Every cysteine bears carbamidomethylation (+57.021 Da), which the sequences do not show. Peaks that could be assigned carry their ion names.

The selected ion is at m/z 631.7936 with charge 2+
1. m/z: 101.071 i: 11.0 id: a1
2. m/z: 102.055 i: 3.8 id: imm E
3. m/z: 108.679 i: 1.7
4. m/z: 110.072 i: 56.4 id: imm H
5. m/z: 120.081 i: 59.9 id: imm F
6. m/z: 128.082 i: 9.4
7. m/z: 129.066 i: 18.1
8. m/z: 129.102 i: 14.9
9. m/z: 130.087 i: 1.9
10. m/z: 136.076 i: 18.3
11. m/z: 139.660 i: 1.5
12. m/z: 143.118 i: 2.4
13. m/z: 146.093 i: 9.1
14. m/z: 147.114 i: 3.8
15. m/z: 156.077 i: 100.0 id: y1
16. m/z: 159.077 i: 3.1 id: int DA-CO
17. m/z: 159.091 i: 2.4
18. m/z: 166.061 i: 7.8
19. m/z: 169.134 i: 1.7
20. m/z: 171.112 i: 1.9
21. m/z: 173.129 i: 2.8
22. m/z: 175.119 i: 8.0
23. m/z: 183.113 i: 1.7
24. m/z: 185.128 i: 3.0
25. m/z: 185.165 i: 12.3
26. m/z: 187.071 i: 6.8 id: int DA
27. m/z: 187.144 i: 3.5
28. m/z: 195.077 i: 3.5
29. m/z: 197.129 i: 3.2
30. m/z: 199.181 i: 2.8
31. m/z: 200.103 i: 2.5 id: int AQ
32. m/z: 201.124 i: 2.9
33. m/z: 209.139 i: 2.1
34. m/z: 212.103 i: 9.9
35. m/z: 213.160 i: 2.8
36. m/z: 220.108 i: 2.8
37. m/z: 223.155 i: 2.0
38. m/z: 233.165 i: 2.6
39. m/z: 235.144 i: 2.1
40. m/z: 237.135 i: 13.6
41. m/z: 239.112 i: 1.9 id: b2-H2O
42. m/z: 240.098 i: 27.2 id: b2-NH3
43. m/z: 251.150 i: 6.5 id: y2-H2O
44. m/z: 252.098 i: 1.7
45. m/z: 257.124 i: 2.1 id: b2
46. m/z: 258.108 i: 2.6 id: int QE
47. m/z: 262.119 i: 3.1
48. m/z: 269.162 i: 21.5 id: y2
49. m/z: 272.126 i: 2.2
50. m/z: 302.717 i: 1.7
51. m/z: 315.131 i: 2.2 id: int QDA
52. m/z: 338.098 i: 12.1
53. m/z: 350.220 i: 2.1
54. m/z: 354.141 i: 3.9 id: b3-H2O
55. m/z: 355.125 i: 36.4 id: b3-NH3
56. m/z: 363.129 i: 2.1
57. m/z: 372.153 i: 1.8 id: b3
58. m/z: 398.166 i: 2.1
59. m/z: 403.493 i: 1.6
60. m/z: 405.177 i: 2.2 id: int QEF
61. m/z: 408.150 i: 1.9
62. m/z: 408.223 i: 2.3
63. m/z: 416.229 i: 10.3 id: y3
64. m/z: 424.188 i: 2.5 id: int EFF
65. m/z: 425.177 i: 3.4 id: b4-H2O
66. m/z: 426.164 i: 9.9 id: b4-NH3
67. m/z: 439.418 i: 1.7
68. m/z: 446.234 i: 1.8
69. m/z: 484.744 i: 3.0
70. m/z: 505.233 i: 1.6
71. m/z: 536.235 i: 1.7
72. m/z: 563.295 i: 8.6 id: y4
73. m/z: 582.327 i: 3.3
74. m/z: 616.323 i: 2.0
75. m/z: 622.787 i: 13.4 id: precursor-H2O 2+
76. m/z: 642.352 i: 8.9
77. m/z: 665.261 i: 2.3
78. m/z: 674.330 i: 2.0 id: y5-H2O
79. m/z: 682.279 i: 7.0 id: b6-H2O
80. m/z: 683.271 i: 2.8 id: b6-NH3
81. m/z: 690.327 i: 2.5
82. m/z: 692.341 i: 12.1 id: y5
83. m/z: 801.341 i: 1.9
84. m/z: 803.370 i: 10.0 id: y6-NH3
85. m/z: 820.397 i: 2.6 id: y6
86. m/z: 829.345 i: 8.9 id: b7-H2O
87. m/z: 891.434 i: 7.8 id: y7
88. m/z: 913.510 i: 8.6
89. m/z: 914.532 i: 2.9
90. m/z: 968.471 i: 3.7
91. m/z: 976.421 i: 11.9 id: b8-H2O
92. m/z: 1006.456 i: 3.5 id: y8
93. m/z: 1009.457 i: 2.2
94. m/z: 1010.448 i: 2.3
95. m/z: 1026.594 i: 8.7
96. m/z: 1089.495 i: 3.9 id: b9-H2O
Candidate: QQDAQEFFLH, 99%
Calculated mass: 1261.5728 Da
Precursor error: -0.1 ppm
Precursor neutral mass: 1261.573 Da

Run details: Species: Homo sapiens. Conditions of this sample: material: formalin-fixed paraffin-embedded tumor tissue; clinical group: diffuse large B-cell lymphoma; mixed: patient tumor and super-SILAC cell line standard; extract: tryptic peptides, strong anion exchange fractionation. MS2 fragmentation method: HCD.